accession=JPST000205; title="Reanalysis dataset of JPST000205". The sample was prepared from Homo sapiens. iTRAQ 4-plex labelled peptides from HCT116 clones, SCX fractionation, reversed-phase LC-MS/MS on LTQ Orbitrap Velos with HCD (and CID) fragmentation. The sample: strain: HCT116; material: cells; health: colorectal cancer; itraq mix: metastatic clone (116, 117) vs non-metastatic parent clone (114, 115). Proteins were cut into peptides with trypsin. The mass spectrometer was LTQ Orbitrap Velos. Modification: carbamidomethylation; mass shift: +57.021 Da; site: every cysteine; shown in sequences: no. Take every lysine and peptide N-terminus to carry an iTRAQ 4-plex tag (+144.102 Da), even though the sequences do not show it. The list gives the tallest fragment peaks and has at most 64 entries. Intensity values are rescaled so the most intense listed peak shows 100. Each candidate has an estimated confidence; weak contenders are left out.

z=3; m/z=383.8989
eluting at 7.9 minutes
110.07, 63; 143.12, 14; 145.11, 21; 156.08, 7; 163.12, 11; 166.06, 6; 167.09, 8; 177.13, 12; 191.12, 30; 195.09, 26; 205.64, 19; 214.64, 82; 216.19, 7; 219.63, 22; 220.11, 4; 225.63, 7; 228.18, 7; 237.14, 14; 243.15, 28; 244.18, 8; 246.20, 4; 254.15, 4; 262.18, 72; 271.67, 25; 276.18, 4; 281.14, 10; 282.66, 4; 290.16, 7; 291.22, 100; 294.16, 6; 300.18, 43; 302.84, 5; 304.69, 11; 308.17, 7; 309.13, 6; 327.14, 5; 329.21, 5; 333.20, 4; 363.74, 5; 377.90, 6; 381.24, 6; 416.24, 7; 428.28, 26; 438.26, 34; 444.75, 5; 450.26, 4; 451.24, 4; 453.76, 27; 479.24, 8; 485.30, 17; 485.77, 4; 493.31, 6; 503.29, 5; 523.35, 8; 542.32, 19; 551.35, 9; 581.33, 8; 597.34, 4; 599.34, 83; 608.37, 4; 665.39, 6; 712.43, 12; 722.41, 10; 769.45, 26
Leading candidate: VHGIGGGHK
Estimated confidence: 0.99
Formula: C45[13C]6H84N16[15N]2O12
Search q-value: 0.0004
Precursor neutral mass: 1148.675 Da
Annotated peaks:
  291.22 y1
  599.34 y5
  214.64 y2²⁺
  110.07 Imm-H
  300.18 y5²⁺
  438.26 b3
  191.12 b2²⁺
  243.15 y3²⁺
  453.76 y8²⁺
  428.28 y2
  769.45 y7
  195.09 internal HG
  271.67 y4²⁺
  219.63 b3²⁺
  542.32 y4
  485.30 y3
  712.43 y6
  304.69 b5²⁺
  722.41 b7
  551.35 b4
  167.09 internal HG-CO
  523.35 a4
  244.18 b1
  216.19 a1
  308.17 internal HGI
  665.39 b6
  381.24 b2
  377.90 p-H2O³⁺
  309.13 internal GGGH
  302.84 y8³⁺
  333.20 b6²⁺
  608.37 b5
  276.18 b4²⁺